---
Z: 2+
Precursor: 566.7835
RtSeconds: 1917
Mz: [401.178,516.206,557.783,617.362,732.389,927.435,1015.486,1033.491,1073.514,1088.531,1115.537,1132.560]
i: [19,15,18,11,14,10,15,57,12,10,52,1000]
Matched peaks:
  617.362 y(5)+
  732.389 y(6)+ +D
  401.178 b(3)+ +RED
  516.206 b(4)+ +D
  1015.486 b(8)+
  557.783 parent-H2O++
  1132.560 parent+
Best hit: REDDRETLV (prob. 90%)
Modified residues: none | Chemical formula: C45H77N15O19 | Calculated monoisotopic mass: 1131.5520 Da | Bonds covered: 3 of 8 | Taxon: Homo sapiens | Stretches of unproven order: R1-D3, R5-L8

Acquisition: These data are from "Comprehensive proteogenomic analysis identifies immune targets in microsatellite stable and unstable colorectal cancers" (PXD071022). This one is from Homo sapiens. The sample: material: primary tumor tissue (large intestine); clinical group: mucinous adenocarcinoma; extract: HLA class I peptides (W6/32 immunoprecipitation). The peptides were not produced by a protease digestion step. The experiment used Orbitrap Ascend as its mass spectrometer.